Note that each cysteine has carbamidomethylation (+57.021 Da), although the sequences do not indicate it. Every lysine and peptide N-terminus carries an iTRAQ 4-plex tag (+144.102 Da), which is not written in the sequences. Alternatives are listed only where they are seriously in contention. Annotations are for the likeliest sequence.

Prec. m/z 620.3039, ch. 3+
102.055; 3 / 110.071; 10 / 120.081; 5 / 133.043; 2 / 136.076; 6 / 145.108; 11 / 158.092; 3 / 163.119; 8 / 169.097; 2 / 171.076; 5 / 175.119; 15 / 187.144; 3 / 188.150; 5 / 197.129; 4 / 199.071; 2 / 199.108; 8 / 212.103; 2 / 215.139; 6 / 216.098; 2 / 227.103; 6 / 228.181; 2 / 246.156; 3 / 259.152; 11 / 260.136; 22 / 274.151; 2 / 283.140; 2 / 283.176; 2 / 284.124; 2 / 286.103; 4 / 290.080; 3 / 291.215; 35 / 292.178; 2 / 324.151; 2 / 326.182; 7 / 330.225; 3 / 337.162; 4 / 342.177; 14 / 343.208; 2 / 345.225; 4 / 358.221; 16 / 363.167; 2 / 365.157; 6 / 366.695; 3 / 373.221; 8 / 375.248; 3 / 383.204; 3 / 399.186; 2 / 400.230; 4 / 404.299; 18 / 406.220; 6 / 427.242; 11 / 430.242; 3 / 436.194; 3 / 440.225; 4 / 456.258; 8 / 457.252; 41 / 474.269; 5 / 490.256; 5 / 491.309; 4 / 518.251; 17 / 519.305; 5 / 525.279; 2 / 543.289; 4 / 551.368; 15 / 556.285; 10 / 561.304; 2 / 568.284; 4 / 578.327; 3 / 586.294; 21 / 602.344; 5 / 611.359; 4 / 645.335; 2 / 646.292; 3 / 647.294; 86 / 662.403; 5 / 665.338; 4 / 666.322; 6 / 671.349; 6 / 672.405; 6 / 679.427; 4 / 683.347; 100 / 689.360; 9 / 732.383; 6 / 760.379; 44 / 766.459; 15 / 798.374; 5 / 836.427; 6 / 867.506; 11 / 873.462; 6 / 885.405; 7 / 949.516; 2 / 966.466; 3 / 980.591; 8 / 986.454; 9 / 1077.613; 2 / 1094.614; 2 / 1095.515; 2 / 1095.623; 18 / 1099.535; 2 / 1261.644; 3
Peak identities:
102.055	Imm-E
133.043	Imm-C(cam)
145.108	tag ion
158.092	y1-17
169.097	internal-PA
175.119	y1
187.144	internal-LT-28
197.129	internal-LT-18
199.108	internal-PE-28
212.103	internal-GGP
215.139	internal-LT
227.103	internal-PE
246.156	y2
259.152	b1
283.140	internal-GGPA
284.124	internal-PEG
290.080	internal-CE
326.182	y3-17
330.225	a2
342.177	y7^2
343.208	y3
358.221	b2
383.204	y4-17
400.230	y4
440.225	y5-17
457.252	y5
490.256	a3
518.251	b3
568.284	y6-18
586.294	y6
647.294	b4
665.338	y7-18
666.322	y7-17
683.347	y7
732.383	a5
760.379	b5
798.374	y8
873.462	b6
885.405	y9
986.454	y10
1099.535	y11
Matches:
1. NVCEILTSDPEGGPAR (almost certain, 99%)
Monoisotopic mass: 1857.9013 Da
Mass error: -6.1 ppm
Matched intensity: 58%
Cleavages seen: 15 of 15
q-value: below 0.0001
Source protein: Ropporin-1-like protein (Ropn1l, Q9EQ00)
Organism: Mus musculus

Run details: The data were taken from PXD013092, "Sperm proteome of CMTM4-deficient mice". organism=Mus musculus. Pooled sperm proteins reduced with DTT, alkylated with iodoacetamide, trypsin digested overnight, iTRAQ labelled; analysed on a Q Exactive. Sample details: material: sperm; itraq mix: Cmtm4 knockout and wild type. The protein sample was treated with trypsin for digestion. Acquisition instrument: Q Exactive.